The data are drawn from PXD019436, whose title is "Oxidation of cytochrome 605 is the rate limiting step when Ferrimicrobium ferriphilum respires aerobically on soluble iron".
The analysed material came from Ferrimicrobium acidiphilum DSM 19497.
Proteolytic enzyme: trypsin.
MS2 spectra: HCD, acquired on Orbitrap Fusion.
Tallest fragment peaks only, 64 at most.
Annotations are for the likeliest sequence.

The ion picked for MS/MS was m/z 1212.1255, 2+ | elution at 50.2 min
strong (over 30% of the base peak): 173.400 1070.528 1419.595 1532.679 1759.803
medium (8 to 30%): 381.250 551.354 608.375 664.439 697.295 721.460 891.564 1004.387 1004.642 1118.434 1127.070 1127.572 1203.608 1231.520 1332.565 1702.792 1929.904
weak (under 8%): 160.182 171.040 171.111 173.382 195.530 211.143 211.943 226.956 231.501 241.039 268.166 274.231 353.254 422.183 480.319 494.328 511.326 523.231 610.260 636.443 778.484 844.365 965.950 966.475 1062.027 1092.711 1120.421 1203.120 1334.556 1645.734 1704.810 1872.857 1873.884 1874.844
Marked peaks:
422.18  y3
523.23  y4
610.26  y5
697.30  y6
844.37  y7
1004.39  y8
1118.43  y9
1231.52  y10
1332.57  y11
1419.60  y12
1532.68  y13
1702.79  y15
1759.80  y16
1929.90  y18
1070.53  y20++
1127.07  y21++
171.11  b2
381.25  b4
494.33  b5
551.35  b6
664.44  b7
721.46  b8
778.48  b9
891.56  b10
1004.64  b11
1062.03  y20-NH3++
353.25  a4
636.44  a7
1203.12  precursor-H2O++
1203.61  precursor-NH3++
211.14  internal LP
268.17  internal PLG
1127.57  y21++ isotope
First choice: VALPLGLGGLISTINC(+57.02)FSSTSC(+57.02)R
Probability correct: 99%
Modified residues: carbamidomethylation on C16 and carbamidomethylation on C22; Formula: C104H175N29O33S2; Theoretical neutral mass: 2422.2349 Da; Precursor error: +0.7 ppm; Intensity explained: 81%; Bonds covered: 19 of 22; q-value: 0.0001; Protein's organism: Ferrimicrobium acidiphilum; Measured neutral mass: 2422.236 Da; Stretches of unproven order: V1-A2, S21-R23